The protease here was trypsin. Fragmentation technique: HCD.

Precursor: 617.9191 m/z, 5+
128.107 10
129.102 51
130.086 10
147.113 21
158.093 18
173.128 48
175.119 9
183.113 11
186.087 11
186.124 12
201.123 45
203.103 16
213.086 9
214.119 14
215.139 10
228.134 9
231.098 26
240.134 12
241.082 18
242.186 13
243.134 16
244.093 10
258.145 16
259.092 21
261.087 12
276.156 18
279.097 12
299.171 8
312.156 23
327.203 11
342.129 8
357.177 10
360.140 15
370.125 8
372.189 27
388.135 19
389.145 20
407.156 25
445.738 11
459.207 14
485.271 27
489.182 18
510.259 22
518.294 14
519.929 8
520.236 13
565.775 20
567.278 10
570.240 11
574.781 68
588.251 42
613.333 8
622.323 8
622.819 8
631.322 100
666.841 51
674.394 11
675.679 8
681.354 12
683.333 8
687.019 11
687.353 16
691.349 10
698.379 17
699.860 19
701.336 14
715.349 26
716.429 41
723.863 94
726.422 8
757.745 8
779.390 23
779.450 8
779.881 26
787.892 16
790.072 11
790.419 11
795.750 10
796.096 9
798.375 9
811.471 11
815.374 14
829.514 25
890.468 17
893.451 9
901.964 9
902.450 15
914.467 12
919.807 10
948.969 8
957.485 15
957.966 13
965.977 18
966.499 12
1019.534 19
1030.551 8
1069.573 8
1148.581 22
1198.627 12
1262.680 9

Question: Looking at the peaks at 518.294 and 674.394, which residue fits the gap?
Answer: That is a gap of 156.100, so it matches arginine (R) (residue mass 156.101).

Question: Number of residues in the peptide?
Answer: It contains 26 residues.

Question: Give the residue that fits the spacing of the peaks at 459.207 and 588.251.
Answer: Gap: 129.044 | Match: glutamate (E) | Residue mass: 129.043

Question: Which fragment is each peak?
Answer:
mz,ion
129.102,y1-18
130.086,y1-17
147.113,y1
158.093,internal NA-28
173.128,a2
183.113,b2-18
186.087,internal NA
186.124,internal NV-28
201.123,b2
203.103,internal TE-28
213.086,internal TE-18
214.119,internal NV
215.139,internal EI-28
228.134,internal IN
231.098,internal TE
241.082,internal EE-18
242.186,internal LK
243.134,internal EI
244.093,internal QD
258.145,y2-18
259.092,internal EE
276.156,y2
299.171,internal NAL
312.156,b3-18
327.203,internal INV
342.129,internal TEE-18
357.177,internal EIN
360.140,internal TEE
370.125,internal EEE-18
372.189,internal KQD
388.135,internal EEE
445.738,y7^2+
459.207,b4
485.271,internal LKQD
489.182,internal TEEE
510.259,y8^2+
518.294,y4
565.775,y9-18^2+
570.240,b5-18
574.781,y9^2+
588.251,b5
622.323,y10-18^2+
622.819,y10-18^2+ isotope
631.322,y10^2+
666.841,y11^2+
674.394,y5
687.019,y17^3+
687.353,y17^3+ isotope
691.349,b12-17^2+
699.860,b12^2+
701.336,b6
715.349,y12-17^2+
723.863,y12^2+
787.892,y13^2+
795.750,y20^3+
815.374,b7
890.468,y7
965.977,y16^2+

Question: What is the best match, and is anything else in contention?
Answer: VTEEEINVLKQDLQNALEESERNKEK
Chance of being right: 99%